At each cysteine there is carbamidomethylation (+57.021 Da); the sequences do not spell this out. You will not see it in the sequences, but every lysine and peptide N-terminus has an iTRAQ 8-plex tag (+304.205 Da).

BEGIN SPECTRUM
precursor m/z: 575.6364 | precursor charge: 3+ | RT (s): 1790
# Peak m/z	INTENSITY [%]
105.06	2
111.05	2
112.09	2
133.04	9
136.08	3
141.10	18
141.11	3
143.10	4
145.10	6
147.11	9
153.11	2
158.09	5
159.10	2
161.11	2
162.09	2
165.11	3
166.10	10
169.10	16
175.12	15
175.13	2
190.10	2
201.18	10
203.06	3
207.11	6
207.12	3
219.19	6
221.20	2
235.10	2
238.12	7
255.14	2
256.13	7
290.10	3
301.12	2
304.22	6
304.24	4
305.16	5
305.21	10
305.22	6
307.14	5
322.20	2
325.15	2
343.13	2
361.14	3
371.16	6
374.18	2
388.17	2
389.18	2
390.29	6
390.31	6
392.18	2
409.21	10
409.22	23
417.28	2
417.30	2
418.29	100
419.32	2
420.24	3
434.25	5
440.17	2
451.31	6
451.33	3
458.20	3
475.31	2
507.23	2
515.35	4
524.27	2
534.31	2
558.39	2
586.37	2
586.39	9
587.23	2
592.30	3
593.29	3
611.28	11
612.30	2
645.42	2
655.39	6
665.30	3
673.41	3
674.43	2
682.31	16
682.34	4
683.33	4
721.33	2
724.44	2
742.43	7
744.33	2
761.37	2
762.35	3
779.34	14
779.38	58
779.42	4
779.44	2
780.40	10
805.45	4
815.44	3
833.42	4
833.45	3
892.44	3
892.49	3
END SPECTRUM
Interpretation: LPASCLPASDSFR
Match probability: 99%
Could also be: -
Modifications: only the fixed ones
Elemental formula: C68[13C]7H121N20[15N]O23S
Error: +0.2 ppm
Intensity explained: 55%
Backbone bonds with an ion: 10 of 12
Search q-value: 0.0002
Protein match: WDR72-like alpha-solenoid domain-containing protein (WDR7, A0ABI7YG61)
Organism: Felis catus
Precursor neutral mass: 1723.887 Da
Fragment matches: 112.09: imm(R-NH3), 133.04: imm(C(cam)), 141.10: internal PA-CO, 158.09: y1-NH3, 169.10: internal PA, 175.12: y1, 203.06: internal SD, 238.12: internal PAS-H2O, 256.13: internal PAS, 290.10: internal SDS, 305.16: y2-NH3, 409.22: y3, 418.29: b1, 515.35: b2, 558.39: a3, 586.39: b3, 611.28: y5, 645.42: a4, 665.30: y6-NH3, 673.41: b4, 682.31: y6, 761.37: y7-H2O, 762.35: y7-NH3, 779.38: y7, 805.45: a5, 815.44: b5-H2O, 833.45: b5, 892.44: y8

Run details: In terms of species, the sample is from Felis catus. Experimental condition: time: 7 days post-infection. The enzyme used for digestion was trypsin. MS instrument: TripleTOF 5600.